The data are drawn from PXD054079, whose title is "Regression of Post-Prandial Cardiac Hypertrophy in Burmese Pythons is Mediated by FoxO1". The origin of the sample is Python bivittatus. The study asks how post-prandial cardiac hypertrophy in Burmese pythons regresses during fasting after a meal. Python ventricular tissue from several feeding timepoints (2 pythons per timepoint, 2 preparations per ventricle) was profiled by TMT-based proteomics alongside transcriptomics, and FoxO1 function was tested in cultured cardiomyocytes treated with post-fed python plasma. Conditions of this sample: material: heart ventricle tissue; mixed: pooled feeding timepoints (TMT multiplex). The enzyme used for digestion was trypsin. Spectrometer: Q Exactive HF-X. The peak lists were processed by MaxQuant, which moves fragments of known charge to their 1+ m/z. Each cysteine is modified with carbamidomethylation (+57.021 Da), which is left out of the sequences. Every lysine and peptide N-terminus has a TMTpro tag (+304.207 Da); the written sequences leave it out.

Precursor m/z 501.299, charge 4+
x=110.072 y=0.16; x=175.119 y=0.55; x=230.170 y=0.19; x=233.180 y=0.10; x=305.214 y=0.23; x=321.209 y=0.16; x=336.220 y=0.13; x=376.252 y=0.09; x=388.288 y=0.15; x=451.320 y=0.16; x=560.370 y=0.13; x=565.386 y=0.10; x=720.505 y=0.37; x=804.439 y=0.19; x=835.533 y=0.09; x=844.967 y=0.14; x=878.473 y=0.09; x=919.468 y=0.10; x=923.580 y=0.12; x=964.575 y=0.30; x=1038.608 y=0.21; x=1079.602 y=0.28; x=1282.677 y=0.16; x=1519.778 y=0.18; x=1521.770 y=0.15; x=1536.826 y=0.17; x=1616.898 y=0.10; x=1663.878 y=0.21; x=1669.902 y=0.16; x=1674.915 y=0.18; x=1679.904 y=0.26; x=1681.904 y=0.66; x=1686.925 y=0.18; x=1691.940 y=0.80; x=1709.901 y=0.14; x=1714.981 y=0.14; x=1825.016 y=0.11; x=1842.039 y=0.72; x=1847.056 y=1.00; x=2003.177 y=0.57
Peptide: AKDDEDKIR (very strong)
PTMs: only the fixed ones
Bonds covered: 7 of 8
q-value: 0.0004
Protein match: peptidylprolyl isomerase (AIP, A0A9F2R5C3)
Position in protein: 315-323
Neutral mass: 2001.167 Da
Order not shown by the fragments: K2-D3
Fragment assignments:
175.119 y1
305.214 tag ion
376.252 b1
720.505 y3
835.533 y4
923.580 b3
964.575 y5
1038.608 b4
1079.602 y6
1282.677 b6
1714.981 b7